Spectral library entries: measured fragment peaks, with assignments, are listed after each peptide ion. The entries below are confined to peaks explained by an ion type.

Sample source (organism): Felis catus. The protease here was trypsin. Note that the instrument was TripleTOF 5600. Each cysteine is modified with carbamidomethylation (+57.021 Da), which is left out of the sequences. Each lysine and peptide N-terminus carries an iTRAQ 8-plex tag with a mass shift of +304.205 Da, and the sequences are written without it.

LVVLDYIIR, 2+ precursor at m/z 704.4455
175.120	52	y1
390.295	16	a1
418.297	99	b1
517.356	40	b2
564.347	100	y4
616.435	27	b3
792.476	24	y6
844.544	19	b5
891.520	32	y7
990.607	80	y8
Confidence: 0.99

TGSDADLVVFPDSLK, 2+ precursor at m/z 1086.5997
451.318	100	y1
651.437	49	y3
665.338	51	b4
851.405	57	b6
863.512	43	y5
964.482	44	b7
1010.584	44	y6
1063.540	96	b8
1162.622	51	b9
Confidence: 0.99

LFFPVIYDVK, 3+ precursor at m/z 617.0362
136.075	45	imm Y
390.300	10	a1
451.317	66	y1
537.371	22	a2
550.381	41	y2
565.367	90	b2
665.415	16	y3
684.427	40	a3
712.429	100	b3
809.497	7	b4
828.487	15	y4
880.558	11	a5
908.550	32	b5
941.560	11	y5
Confidence: 0.99